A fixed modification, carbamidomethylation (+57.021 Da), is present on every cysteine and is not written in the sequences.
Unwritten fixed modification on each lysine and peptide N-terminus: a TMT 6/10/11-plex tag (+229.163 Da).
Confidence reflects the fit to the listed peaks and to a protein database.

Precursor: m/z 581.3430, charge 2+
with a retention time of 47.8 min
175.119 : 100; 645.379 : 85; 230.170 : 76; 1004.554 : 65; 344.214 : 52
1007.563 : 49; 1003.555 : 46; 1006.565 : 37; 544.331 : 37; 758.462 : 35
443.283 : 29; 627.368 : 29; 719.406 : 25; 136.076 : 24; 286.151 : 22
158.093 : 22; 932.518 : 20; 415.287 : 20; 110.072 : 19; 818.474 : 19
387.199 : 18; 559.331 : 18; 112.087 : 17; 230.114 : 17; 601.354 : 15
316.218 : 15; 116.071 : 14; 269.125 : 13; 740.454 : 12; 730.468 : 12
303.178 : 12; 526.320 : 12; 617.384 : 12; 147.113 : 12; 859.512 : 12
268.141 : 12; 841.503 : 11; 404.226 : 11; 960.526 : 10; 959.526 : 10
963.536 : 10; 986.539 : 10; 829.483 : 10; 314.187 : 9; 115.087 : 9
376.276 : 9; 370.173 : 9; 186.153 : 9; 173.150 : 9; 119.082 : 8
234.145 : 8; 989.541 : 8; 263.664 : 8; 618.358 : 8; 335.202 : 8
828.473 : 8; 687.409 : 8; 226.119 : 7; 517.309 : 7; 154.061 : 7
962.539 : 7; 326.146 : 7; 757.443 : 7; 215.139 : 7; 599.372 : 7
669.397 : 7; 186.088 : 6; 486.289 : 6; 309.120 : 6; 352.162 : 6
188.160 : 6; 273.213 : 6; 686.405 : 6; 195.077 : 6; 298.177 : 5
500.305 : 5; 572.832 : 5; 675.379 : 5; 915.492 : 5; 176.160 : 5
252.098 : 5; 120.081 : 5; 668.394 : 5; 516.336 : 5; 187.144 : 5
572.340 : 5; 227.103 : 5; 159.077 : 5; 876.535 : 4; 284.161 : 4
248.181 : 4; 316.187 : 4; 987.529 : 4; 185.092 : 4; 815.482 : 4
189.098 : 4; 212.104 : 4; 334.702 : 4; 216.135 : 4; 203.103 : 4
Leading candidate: NVTTITQR
How sure: 99%
Could also be: -
Formula: C46[13C]4H89N14[15N]O16; Calculated mass: 1160.6716 Da; Backbone bonds with an ion: 7 of 7; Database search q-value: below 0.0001; Taxon: Drosophila melanogaster; Neutral mass: 1160.671 Da; Order not fixed by the main ion series: none
Identified fragments: 175.119 (y1+), 303.178 (y2+), 404.226 (y3+), 517.309 (y4+), 618.358 (y5+), 719.406 (y6+), 818.474 (y7+), 344.214 (b1+), 443.283 (b2+), 544.331 (b3+), 645.379 (b4+), 758.462 (b5+), 859.512 (b6+), 158.093 (y1-NH3+), 286.151 (y2-NH3+), 387.199 (y3-NH3+), 526.320 (b3-H2O+), 627.368 (b4-H2O+), 740.454 (b5-H2O+), 841.503 (b6-H2O+), 316.218 (a1+), 415.287 (a2+), 516.336 (a3+), 617.384 (a4+), 730.468 (a5+), 572.340 (parent-H2O++), 572.832 (parent-NH3++), 185.092 (int(TT-H2O)), 187.144 (int(TI-CO)), 203.103 (int(TT)), 212.104 (int(TQ-H2O)), 215.139 (int(TI)), 230.114 (int(TQ)), 298.177 (int(TTI-H2O)), 316.187 (int(TTI)), 112.087 (Imm-R-NH3), 230.170 (tag ion)

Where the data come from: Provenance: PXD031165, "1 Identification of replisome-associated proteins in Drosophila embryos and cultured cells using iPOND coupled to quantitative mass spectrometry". The sample was obtained from Drosophila melanogaster. The sample: extract: iPOND streptavidin pull-down of EdU-labelled nascent chromatin; multiplexed conditions: EdU pulse and thymidine chase replicates. Peptides were produced with trypsin as the protease. The method of fragmentation was HCD.